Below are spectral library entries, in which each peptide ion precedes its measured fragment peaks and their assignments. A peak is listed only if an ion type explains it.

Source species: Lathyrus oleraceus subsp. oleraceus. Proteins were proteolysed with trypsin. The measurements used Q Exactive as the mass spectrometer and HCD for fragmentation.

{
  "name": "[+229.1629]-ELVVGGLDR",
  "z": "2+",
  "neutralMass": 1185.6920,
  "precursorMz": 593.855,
  "m_z": [175.1189, 230.1700, 359.2123, 571.3646, 472.2965, 331.2176, 273.1193, 158.0924, 784.4761, 828.4939, 616.3406, 444.3020, 670.4329, 517.2729, 112.0871, 727.4536, 543.3696, 715.4078, 343.1605, 500.2466, 228.1339, 214.1184, 185.1646, 213.1595, 229.1182, 443.2258, 460.2515, 171.1127, 290.1454, 599.3137, 143.1178],
  "height": [100, 55, 54, 52, 51, 26, 21, 20, 20, 17, 14, 13, 13, 11, 9, 9, 9, 9, 9, 8, 7, 6, 6, 5, 5, 4, 4, 4, 4, 3, 3],
  "annotation": ["y1", "intact tag", "b1", "b3", "b2", "a1", "y2-NH3", "y1-NH3", "b6", "y8", "y6", "a2", "b4", "y5", "R-NH3 immonium", "b5", "a3", "y7", "int GGLD", "y5-NH3", "int GGL", "int VGG", "int LV-CO", "int LV", "int LD", "y4-NH3", "y4", "int GL", "y2", "y6-NH3", "int GL-CO"]
}
Posterior probability: 0.99

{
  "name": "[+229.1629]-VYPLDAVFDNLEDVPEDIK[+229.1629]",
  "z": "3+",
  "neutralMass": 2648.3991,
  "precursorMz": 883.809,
  "m_z": [492.3019, 888.5035, 817.4656, 830.4825, 230.1699, 489.3597, 120.0810, 376.2755, 329.2383, 987.5707, 604.3840, 342.1292, 301.2437, 263.1027, 733.4294, 702.4385, 326.1709, 199.1079, 230.0773, 227.1024, 377.1447, 464.3074, 959.5793, 1249.6691, 200.1391, 860.5122, 397.2071, 235.1079, 489.2339, 228.1350, 415.7435, 589.3542, 243.1333, 187.0716],
  "height": [100, 87, 87, 83, 65, 65, 64, 53, 52, 46, 30, 26, 23, 23, 22, 21, 20, 17, 16, 14, 11, 10, 9, 8, 8, 7, 7, 7, 6, 6, 6, 6, 5, 5],
  "annotation": ["b2", "b6", "b5", "y5", "intact tag", "y2", "F immonium", "y1", "b1", "b7", "y3", "int PED", "a1", "int FD", "y4", "b4", "int PLD", "int PE-CO", "int DN", "int PE", "int FDN", "a2", "a7", "b9", "int NL-CO", "a6", "int PLDA", "int FD-CO", "int YPLD", "int NL", "y5(2+)", "b3", "int LE", "int DA"]
}
Posterior probability: 0.99